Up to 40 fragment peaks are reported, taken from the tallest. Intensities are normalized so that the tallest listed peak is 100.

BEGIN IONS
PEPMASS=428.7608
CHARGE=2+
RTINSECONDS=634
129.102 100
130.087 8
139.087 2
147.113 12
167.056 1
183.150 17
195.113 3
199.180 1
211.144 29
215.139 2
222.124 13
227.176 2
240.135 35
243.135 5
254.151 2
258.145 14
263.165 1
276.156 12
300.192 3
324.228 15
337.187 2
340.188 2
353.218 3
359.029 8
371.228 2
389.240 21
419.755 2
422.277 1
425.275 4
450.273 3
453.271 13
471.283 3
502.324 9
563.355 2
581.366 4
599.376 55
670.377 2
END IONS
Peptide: EKPLLEK 99%
Modified residues: none
Formula: C39H69N9O12
Monoisotopic mass: 855.5066 Da
Precursor mass error: +0.6 ppm
Bond coverage: 5 of 6
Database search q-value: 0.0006
From protein: Albumin (ALB, P02768)
Stretches of unproven order: E1-K2
Fragment matches: y1-H2O = 129.102; y5 = 599.376; b2-H2O = 240.135; int PL = 211.144; y3 = 389.240; int PL-CO = 183.150; int PLL = 324.228; b2 = 258.145; int PLLE = 453.271; y1 = 147.113; y2 = 276.156; y4 = 502.324; y1-NH3 = 130.087; int LE = 243.135; b5 = 581.366; y5^2 = 300.192; b4-H2O = 450.273; int LE-CO = 215.139; parent-H2O^2 = 419.755; int LL = 227.176; y3-H2O = 371.228; b3-H2O = 337.187; b5-H2O = 563.355; int LL-CO = 199.180

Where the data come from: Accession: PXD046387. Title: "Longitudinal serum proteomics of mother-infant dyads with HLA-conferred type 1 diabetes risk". Organism(s): Homo sapiens. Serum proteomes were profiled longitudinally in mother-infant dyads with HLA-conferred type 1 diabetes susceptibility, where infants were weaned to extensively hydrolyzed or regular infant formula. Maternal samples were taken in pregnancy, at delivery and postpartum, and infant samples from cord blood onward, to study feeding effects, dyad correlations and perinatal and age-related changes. Protease: trypsin. Instrument: Q Exactive HF; fragmentation: HCD.